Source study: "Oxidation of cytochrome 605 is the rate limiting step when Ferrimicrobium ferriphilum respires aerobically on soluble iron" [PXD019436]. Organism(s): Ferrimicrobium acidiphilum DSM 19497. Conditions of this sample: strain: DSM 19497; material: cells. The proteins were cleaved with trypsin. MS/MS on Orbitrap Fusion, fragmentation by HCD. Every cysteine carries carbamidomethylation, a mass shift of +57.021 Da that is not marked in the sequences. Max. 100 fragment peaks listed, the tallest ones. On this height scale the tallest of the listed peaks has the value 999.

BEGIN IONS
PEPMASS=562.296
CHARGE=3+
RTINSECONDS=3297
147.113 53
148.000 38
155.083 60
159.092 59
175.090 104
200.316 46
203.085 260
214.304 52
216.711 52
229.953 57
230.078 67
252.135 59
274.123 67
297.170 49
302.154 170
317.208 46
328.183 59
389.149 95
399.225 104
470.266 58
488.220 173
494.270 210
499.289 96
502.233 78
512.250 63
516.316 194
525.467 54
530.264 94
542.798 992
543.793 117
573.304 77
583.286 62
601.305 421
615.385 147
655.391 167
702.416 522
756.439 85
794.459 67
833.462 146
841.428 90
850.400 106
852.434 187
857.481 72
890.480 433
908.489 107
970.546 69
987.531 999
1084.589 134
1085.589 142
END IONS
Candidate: MAVLDAPPGMSVQQIK (confident, 99%)
Mods: none; Chemical formula: C73H125N19O22S2; Backbone bonds with an ion: 11 of 15; From protein: Phage tail sheath protein (FEAC_28460, A0A0D8FR14); Residues: 285-300; Species: Ferrimicrobium acidiphilum; Observed mass: 1683.866 Da; Residues the ladder does not order: M1-A2, L4-D5, Q13-I15
Peak annotations: y9 at 987.531, y10 2+ at 542.798, y6 at 702.416, y8 at 890.480, b6 at 601.305, b2 at 203.085, y9 2+ at 494.270, y4 at 516.316, b9 at 852.434, b3 at 302.154, y5 at 615.385, y7 at 833.462, y10 iso1 at 1085.589, y10 at 1084.589, a2 at 175.090, int AVLD at 399.225, y4-NH3 at 499.289, b5 at 530.264, a6 at 573.304, b5-H2O at 512.250, b6-H2O at 583.286, int PG at 155.083, int PPG at 252.135, y1 at 147.113